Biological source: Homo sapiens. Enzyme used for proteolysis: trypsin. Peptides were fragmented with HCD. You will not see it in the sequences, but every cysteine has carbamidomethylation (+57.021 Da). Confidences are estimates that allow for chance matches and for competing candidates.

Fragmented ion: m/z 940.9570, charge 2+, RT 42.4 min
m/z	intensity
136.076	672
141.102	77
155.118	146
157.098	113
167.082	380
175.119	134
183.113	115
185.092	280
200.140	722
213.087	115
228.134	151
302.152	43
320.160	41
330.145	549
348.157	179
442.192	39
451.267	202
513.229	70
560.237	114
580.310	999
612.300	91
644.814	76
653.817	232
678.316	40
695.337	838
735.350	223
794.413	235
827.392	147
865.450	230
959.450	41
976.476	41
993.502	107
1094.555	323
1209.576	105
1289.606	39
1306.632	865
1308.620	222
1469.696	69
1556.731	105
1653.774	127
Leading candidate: NIPSYPDTQAVN(deam)EYLR 0.99
Modified residues: deamidation on N12
Formula: C83H125N21O29
Monoisotopic mass: 1879.8952 Da
Precursor mass error: +2.3 ppm
Share of listed intensity explained: 93%
Bonds covered: 13 of 15
From protein: Alsin (ALS2, Q96Q42)
Protein positions: 335-350
Species: Homo sapiens
Order not shown by the fragments: N1-I2, Y14-L15
Interpreted peaks:
175.119: y(1)
451.267: y(3)
580.310: y(4)
695.337: y(5)
794.413: y(6)
865.450: y(7)
993.502: y(8)
1094.555: y(9)
1209.576: y(10)
1306.632: y(11)
653.817: y(11)^2+
1469.696: y(12)
735.350: y(12)^2+
1556.731: y(13)
1653.774: y(14)
827.392: y(14)^2+
228.134: b(2)
678.316: y(5)-NH3
976.476: y(8)-NH3
1289.606: y(11)-NH3
644.814: y(11)-H2O^2+
200.140: a(2)
157.098: int(PS-CO)
167.082: int(PS-H2O)
185.092: int(PS)
213.087: int(PD)
330.145: int(PSY-H2O)
348.157: int(PSY)
442.192: int(PDTQ)
513.229: int(PDTQA)
560.237: int(PSYPD)
612.300: int(PDTQAV)
136.076: imm. Y